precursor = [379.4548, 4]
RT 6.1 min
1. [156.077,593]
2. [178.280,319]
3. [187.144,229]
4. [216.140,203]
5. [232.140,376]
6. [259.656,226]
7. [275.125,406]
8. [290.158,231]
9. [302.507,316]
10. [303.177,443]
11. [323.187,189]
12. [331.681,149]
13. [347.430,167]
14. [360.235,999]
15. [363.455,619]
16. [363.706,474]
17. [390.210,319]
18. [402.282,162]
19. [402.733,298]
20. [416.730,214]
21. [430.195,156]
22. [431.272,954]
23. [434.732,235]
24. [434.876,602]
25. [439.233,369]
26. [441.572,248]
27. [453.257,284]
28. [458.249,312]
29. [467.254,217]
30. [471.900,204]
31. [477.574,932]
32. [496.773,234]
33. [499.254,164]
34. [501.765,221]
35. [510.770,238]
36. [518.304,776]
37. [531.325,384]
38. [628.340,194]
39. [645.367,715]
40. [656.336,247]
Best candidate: HREM[+15.9949]RGLTSAGRK
Certainty: 90%
Other candidates: none close
PTMs: oxidation on M4 | Elemental formula: C60H107N25O19S | Theoretical neutral mass: 1513.7896 Da | Precursor error: +0.3 ppm | Matched intensity: 30% | Protein's organism: Homo sapiens | Measured neutral mass: 1513.790 Da
Peaks accounted for:
360.235 y3
431.272 y4
216.140 y4++
518.304 y5
259.656 y5++
499.254 b8++
363.455 precursor-CH4SO++++
363.706 precursor-CH4SO++++ iso1

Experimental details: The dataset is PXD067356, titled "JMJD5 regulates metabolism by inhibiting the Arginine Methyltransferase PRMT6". Species in the dataset: Homo sapiens and Mus musculus. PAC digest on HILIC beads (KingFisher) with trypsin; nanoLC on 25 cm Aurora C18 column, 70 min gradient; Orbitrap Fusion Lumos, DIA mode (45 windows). Recorded for this sample: genotype: JMJD5 wild type. Digestion of the proteins employed trypsin. Setup: Orbitrap Fusion Lumos, HCD.